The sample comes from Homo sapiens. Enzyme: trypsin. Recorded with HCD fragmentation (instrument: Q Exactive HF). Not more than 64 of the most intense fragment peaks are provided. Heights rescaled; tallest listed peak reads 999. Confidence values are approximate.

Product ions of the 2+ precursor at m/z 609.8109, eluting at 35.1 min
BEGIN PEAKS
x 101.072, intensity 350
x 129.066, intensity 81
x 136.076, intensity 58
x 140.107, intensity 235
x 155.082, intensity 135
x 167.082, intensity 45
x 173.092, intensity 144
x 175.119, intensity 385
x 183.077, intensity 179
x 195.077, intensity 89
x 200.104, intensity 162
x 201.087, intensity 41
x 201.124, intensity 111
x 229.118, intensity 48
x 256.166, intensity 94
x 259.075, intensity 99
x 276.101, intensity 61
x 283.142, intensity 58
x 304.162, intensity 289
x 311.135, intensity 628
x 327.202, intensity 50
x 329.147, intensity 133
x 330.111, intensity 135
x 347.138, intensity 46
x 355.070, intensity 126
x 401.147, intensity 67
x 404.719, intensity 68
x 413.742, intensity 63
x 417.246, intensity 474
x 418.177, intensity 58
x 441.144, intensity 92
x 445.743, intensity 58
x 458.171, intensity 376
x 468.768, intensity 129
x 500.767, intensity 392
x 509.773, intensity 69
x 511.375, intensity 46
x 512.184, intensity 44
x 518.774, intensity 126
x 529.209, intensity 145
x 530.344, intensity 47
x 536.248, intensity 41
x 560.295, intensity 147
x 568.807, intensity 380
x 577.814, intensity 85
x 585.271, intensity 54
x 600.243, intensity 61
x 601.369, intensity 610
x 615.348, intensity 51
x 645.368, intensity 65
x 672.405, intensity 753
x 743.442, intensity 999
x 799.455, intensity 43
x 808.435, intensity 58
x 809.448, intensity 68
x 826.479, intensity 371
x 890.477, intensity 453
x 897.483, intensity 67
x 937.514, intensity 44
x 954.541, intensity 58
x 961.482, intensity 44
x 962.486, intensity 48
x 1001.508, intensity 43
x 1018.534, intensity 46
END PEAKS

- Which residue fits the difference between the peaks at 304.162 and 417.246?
  Between the peaks lies a gap of 113.084, matching leucine or isoleucine (L/I), for which the residue mass is 113.084.

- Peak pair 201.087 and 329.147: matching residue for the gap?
  A residue mass of 128.059, that of glutamine (Q), matches the observed gap of 128.060.

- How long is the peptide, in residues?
  10 residues long.

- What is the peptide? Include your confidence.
  #1 EAQM[+15.9949]AAK[+56.0262]LER [90%]

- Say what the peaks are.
  imm. Q 101.072 | a_2 173.092 | y_1 175.119 | b_2-H2O 183.077 | AQ internal 200.104 | b_2 201.087 | AK[+56.0262] internal 256.166 | QM[+15.9949] internal 276.101 | y_2 304.162 | b_3-H2O 311.135 | AAK[+56.0262] internal 327.202 | b_3 329.147 | AQM[+15.9949] internal 347.138 | y_7-CH4SO 2+ 413.742 | y_3 417.246 | AQM[+15.9949]A internal 418.177 | y_7 2+ 445.743 | b_4-H2O 458.171 | y_8-H2O 2+ 500.767 | y_8 2+ 509.773 | b_5-H2O 529.209 | precursor-CH4SO 2+ 577.814 | b_6-H2O 600.243 | y_4 601.369 | y_5 672.405 | y_6 743.442 | y_7-CH4SO 826.479 | y_7 890.477 | y_8-CH4SO 954.541 | y_8-NH3 1001.508 | y_8 1018.534

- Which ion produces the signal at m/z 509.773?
  The ion observed at m/z 509.773 is y_8 2+. It represents the last 8 residues (QMAAKLER), charge 2+.

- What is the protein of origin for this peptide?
  Stathmin (STMN1, P16949), residues 113 to 122.

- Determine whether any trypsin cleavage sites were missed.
  None.

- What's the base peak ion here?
  m/z 743.442 represents y_6, namely the last 6 residues (AAKLER), charge 1+.